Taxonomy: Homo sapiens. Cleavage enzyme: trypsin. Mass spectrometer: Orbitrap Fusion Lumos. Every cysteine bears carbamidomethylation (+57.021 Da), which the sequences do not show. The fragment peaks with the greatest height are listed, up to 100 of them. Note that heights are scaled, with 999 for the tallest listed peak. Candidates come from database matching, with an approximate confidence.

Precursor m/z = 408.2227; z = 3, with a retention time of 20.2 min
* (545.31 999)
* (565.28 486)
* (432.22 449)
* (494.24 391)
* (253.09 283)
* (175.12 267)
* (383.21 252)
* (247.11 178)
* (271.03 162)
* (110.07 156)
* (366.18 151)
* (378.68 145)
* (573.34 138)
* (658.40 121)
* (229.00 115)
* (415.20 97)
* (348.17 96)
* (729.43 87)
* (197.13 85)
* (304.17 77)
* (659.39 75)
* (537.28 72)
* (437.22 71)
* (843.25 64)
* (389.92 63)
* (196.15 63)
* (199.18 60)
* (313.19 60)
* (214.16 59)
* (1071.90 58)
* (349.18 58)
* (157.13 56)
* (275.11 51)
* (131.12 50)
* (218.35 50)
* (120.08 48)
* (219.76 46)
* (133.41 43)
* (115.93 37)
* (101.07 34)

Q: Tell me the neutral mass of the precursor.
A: The expression (m/z − 1.00728) × 3 evaluates to 1221.646 Da.

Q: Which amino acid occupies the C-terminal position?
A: Arginine (R)

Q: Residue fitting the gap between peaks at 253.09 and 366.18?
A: The spacing of 113.09 matches leucine or isoleucine (L/I), whose residue mass is 113.08.

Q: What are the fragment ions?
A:
y1 +R	175.12
y2 +E	304.17
y3 +Q	432.22
y4 +L	545.31
y5 +I	658.40
y6 +A	729.43
b2 +HD	253.09
b3 +L	366.18
b4 +Q	494.24
b5 +A	565.28
y3-NH3	415.20
b3-H2O	348.17
a5	537.28
internal LQA	313.19
immonium Q	101.07
immonium H	110.07

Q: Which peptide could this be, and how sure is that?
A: {"HDLQAILQER": "99%"}

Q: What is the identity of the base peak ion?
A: The signal at m/z 545.31 corresponds to y4, namely the last 4 residues (LQER), charge 1+.

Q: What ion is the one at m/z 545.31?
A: At m/z 545.31 the ion is y4, which denotes the last 4 residues (LQER), charge 1+.